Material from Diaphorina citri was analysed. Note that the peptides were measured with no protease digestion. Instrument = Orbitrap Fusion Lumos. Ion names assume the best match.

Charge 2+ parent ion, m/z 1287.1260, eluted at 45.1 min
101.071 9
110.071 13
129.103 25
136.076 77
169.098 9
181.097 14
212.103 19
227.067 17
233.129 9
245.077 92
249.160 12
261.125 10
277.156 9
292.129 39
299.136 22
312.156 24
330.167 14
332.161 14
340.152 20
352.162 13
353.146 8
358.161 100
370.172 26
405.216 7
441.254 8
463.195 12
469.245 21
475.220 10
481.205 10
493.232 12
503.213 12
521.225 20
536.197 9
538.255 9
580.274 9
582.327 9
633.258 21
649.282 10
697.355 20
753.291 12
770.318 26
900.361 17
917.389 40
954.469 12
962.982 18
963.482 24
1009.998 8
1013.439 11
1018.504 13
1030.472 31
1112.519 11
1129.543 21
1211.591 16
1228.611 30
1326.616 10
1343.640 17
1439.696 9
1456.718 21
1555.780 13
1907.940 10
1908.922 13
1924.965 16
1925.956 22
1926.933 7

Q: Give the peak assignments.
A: y(5) = 633.258, y(6) = 770.318, y(7) = 917.389, y(8) = 1030.472, y(9) = 1129.543, y(10) = 1228.611, y(11) = 1343.640, y(12) = 1456.718, y(13) = 1555.780, y(17) = 1924.965, y(17)(2+) = 962.982, b(2) = 245.077, b(3) = 358.161, b(4) = 521.225, b(5) = 649.282, y(6)-NH3 = 753.291, y(7)-NH3 = 900.361, y(8)-NH3 = 1013.439, y(9)-NH3 = 1112.519, y(10)-NH3 = 1211.591, y(11)-NH3 = 1326.616, y(12)-NH3 = 1439.696, y(17)-NH3 = 1907.940, y(17)-NH3(2+) = 954.469, y(18)-NH3(2+) = 1018.504, b(2)-H2O = 227.067, b(3)-H2O = 340.152, b(4)-H2O = 503.213, a(3) = 330.167, a(4) = 493.232, int. PN = 212.103, int. IY-CO = 249.160, int. IY = 277.156, int. YQ = 292.129, int. PNS = 299.136, int. PNSA = 370.172, int. IYQ = 405.216, int. PNSAVL = 582.327, imm(Q) = 101.071, imm(H) = 110.071, imm(Y) = 136.076, y(17)(2+) iso1 = 963.482, y(17) iso1 = 1925.956

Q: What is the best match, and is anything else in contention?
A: EDIYQPNSAVLDVVIFHRDDNN
Confidence: 90%

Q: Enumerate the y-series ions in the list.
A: y5, y6, y7, y8, y9, y10, y11, y12, y13 and y17.

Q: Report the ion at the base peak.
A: m/z 358.161: b(3), the first 3 residues (EDI), charge 1+.

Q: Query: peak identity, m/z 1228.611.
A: What appears at m/z 1228.611 is y(10), namely the last 10 residues (VVIFHRDDNN), charge 1+.